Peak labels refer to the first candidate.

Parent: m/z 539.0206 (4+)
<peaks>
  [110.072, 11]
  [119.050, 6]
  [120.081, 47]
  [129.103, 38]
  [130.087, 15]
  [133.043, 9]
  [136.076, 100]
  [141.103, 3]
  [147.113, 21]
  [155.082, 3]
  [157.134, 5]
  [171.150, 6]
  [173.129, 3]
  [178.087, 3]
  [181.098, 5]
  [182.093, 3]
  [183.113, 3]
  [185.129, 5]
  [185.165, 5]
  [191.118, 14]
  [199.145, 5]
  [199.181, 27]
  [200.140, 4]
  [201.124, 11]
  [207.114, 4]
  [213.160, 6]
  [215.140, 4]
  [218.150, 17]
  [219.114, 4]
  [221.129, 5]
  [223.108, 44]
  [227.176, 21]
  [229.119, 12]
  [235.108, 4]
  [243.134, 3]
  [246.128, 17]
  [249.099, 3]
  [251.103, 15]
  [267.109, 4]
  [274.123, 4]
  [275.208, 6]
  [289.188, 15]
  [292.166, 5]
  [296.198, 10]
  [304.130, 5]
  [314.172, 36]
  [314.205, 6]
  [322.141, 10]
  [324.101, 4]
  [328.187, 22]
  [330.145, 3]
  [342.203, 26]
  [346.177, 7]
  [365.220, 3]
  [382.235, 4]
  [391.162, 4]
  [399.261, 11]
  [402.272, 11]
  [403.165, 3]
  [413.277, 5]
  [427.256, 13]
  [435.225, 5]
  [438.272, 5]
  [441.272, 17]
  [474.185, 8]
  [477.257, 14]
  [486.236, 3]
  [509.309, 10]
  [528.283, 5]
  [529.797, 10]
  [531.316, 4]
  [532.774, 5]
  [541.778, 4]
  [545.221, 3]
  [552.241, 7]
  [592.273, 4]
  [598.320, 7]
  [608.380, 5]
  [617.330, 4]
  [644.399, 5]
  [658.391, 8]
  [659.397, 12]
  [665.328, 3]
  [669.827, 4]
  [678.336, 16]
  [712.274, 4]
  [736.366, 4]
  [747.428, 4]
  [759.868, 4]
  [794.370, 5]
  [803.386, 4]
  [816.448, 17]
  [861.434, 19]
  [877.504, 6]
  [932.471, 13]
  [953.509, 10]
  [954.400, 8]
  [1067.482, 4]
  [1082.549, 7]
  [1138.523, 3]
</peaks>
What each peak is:
m/z 147.113: y1
m/z 218.150: y2
m/z 289.188: y3
m/z 402.272: y4
m/z 531.316: y5
m/z 644.399: y6
m/z 816.448: y8
m/z 953.509: y9
m/z 477.257: y9^2
m/z 1082.549: y10
m/z 541.778: y10^2
m/z 598.320: y11^2
m/z 678.336: y12^2
m/z 759.868: y13^2
m/z 803.386: y14^2
m/z 227.176: b2
m/z 314.205: b3
m/z 129.103: y1-H2O
m/z 130.087: y1-NH3
m/z 200.140: y2-H2O
m/z 201.124: y2-NH3
m/z 532.774: y10-H2O^2
m/z 669.827: y12-NH3^2
m/z 296.198: b3-H2O
m/z 617.330: b6-H2O
m/z 199.181: a2
m/z 304.130: internal SYA-H2O
m/z 314.172: internal ELA
m/z 322.141: internal SYA
m/z 403.165: internal C(+57.02)IE
m/z 427.256: internal LELA
m/z 435.225: internal LSYA
m/z 110.072: imm(H)
m/z 133.043: imm(C(cam))
m/z 136.076: imm(Y)
Ranked matches:
#1 LLSYASYC(+57.02)IEHGDLELAAK, 0.99
Monoisotopic mass: 2152.0511 Da
Error: +1.0 ppm
Explained intensity: 49%
Cleavages seen: 15 of 18
From protein: MICOS complex subunit MIC60 (IMMT, Q16891)
Measured neutral mass: 2152.053 Da
Order taken from the database: Y4-A5, G12-D13

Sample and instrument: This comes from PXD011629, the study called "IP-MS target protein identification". Antibody cross-linked to CNBr-activated Sepharose 4B, pull-down from membrane or nuclear extracts; target band excised from Coomassie-stained SDS-PAGE, in-gel digested; LC-MS/MS on Q Exactive or LTQ Orbitrap Velos. Conditions of this sample: material: SDS-PAGE gel band of immunoprecipitate; treatment: immunoprecipitation with monoclonal antibody; extract: antibody pull-down, in-gel digest. Enzyme: trypsin. Peptide fragmentation: HCD.